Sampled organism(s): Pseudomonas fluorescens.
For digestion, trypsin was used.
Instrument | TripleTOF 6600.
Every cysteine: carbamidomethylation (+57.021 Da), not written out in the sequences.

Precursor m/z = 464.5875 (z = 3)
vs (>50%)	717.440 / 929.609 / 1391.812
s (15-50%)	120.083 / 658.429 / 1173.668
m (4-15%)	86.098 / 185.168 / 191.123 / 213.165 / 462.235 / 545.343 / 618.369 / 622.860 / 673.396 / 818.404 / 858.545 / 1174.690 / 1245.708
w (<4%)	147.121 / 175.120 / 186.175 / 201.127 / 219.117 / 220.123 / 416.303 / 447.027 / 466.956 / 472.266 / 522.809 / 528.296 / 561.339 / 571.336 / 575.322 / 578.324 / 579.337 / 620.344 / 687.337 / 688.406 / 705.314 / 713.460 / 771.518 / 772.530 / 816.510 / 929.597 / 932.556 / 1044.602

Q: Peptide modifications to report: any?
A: No reportable modification.

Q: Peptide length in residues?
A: Its length is 12 residues.

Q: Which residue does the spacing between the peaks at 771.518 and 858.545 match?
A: The observed gap, 87.027, agrees with the residue mass of serine (S), 87.032.

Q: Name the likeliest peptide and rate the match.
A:
  FAEDASLLEKLR (prob. 0.99)

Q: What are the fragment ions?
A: L/I immonium = 86.098, F immonium = 120.083, y1+ = 175.120, a2+ = 191.123, b2+ = 219.117, y3+ = 416.303, y9++ = 522.809, y4+ = 545.343, y10-H2O++ = 578.324, y11++ = 622.860, y5+ = 658.429, y6+ = 771.518, y7+ = 858.545, y8+ = 929.597, y9+ = 1044.602, y10+ = 1173.668

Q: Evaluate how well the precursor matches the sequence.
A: Expected m/z 464.5892; deviation -3.6 ppm.

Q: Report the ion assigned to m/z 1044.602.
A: m/z 1044.602 represents y9+, namely the last 9 residues (DASLLEKLR), charge 1+.

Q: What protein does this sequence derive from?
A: RNA-binding transcriptional accessory protein (BK672_11205, A0A423NB79), residues 168 to 179; it is shared, with other genes numbering 7.